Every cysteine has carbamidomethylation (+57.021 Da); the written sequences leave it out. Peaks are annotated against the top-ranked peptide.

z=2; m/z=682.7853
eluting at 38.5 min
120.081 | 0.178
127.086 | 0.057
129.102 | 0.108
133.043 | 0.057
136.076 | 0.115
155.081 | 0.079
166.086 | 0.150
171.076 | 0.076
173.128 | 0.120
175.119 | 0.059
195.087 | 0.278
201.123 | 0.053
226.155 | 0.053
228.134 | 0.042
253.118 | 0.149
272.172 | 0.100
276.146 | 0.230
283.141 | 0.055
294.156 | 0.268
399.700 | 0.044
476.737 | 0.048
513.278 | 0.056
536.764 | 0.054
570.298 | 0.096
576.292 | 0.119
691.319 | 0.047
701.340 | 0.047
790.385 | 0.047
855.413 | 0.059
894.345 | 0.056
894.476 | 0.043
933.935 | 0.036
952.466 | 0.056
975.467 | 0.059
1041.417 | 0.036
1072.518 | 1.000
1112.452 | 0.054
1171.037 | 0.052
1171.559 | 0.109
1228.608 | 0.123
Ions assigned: y1 +F 166.09, y2 +S 253.12, b7 894.35, b8 +F 1041.42, b9 +A 1112.45, F immonium 120.08, Y immonium 136.08
Proposed sequence: YKEENDDFASF
Chance of being right: 0.85
Chemical formula: C61H81N13O23
Calculated mass: 1363.5568 Da
Mass error: -0.6 ppm
Matched intensity: 17%
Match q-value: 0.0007
Source protein: Histidine-rich glycoprotein (HRG, P04196)
Location: 165-175
Organism: Homo sapiens
Precursor neutral mass: 1363.556 Da
Peptide ends: one end was not made by the enzyme

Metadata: Sampled organism(s): Homo sapiens. The enzyme used for digestion was trypsin. The measurements used Orbitrap Fusion Lumos as the mass spectrometer and HCD for fragmentation.